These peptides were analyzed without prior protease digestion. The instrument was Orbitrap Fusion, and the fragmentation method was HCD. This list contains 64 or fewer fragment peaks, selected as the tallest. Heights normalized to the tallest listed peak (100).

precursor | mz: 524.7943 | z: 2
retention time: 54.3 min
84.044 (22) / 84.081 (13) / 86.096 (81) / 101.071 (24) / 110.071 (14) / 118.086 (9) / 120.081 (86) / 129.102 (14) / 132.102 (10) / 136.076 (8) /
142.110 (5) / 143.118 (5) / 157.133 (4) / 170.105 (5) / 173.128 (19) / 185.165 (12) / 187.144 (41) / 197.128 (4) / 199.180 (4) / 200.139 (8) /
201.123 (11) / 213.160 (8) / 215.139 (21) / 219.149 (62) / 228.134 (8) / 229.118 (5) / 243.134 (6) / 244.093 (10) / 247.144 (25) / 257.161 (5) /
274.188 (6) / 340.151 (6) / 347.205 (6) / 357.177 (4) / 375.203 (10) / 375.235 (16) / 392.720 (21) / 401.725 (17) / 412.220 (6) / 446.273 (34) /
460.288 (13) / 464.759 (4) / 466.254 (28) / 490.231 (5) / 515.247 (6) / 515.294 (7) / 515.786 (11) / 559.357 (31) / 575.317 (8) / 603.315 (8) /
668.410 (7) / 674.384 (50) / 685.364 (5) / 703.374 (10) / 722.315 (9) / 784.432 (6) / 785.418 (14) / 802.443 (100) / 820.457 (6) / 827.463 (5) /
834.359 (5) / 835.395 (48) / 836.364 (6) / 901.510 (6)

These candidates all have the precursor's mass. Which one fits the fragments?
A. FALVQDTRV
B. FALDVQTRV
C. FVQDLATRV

C
Count of matched b and y ions: 5 for A, 5 for B and 14 for C.

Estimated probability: 0.99
Assignments:
84.04,imm Q-NH3
86.10,imm L/I
101.07,imm Q
118.09,y_1
120.08,imm F
200.14,internal VQ-CO
201.12,internal DL-CO
219.15,a_2
228.13,internal VQ
229.12,internal DL
244.09,internal QD
247.14,b_2
257.16,y_2-NH3
274.19,y_2
347.21,a_3
357.18,internal QDL
375.20,b_3
375.24,y_3
392.72,y_7-H2O²⁺
401.73,y_7²⁺
446.27,y_4
466.25,b_8²⁺
490.23,b_4
515.79,prec-H2O²⁺
559.36,y_5
575.32,a_5
603.32,b_5
674.38,y_6
784.43,y_7-H2O
785.42,y_7-NH3
802.44,y_7
901.51,y_8